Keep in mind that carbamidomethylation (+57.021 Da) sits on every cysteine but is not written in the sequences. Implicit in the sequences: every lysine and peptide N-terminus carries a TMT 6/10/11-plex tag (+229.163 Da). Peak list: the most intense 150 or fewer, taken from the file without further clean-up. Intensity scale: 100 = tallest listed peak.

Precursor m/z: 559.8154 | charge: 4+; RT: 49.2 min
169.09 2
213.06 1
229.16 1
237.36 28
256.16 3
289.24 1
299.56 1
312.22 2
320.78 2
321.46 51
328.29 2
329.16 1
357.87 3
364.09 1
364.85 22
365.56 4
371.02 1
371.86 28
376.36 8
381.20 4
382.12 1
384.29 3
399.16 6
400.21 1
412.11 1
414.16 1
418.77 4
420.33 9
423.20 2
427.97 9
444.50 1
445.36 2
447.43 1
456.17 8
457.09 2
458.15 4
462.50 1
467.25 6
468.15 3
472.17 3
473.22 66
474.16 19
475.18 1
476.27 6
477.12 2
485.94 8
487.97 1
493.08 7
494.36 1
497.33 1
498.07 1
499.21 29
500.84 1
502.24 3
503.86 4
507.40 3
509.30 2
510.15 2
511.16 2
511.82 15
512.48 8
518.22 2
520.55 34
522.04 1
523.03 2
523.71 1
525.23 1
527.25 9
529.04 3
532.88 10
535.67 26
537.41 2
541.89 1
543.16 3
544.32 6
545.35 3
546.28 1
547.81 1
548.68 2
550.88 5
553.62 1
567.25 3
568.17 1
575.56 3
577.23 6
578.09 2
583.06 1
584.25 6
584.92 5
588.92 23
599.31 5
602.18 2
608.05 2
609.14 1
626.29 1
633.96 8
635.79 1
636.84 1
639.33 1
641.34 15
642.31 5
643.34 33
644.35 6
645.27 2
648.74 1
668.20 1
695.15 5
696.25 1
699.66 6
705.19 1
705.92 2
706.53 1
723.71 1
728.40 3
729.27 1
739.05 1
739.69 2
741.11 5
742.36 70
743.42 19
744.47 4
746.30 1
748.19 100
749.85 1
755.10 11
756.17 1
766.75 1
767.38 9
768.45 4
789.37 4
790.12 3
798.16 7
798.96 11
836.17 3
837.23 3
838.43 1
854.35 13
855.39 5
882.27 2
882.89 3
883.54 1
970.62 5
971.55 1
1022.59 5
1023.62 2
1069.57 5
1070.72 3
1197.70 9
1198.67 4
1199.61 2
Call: VEANVPMVQPDVSPAPK 99%
Elemental formula: C94[13C]8H168N22[15N]2O29S | Precursor mass error: -0.6 ppm | Cleavages seen: 13 of 16 | Observed mass: 2235.232 Da | Order taken from the database: V1-E2, P10-V12
Annotation:
y2(2+) 237.36
y4(2+) 321.46
y5(2+) 364.85
b5(2+) 371.86
y1 376.36
b6(2+) 420.33
y2-17 456.17
y2-17 M+1 457.09
b2 458.15
y2 473.22
y2 M+1 474.16
y8(2+) 520.55
y3-17 527.25
b8(2+) 535.67
y3 544.32
y3 M+1 545.35
y9(2+) 584.25
b9(2+) 599.31
y10(2+) 633.96
y4 641.34
y4 M+1 642.31
b4 643.34
b4 M+1 644.35
y5 728.40
y5 M+1 729.27
b5 742.36
b5 M+1 743.42
y12(2+) 748.19
b12(2+) 755.10
y14(2+) 854.35
b8 1069.57
b8 M+1 1070.72
b9 1197.70
b9 M+1 1198.67

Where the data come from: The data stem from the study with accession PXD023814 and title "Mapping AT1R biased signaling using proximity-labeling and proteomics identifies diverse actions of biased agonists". The sample was obtained from Homo sapiens. Conditions of this sample: material: cells (streptavidin-enriched proximity-labeled proteins); genotype: doxycycline-inducible AT1R-APEX overexpression; extract: biotin-streptavidin enrichment; method: TMT multiplexed labeling, Orbitrap. The digestion used trypsin. The fragmentation method was CID. MS2 resolution: low (0.5 m/z tolerance).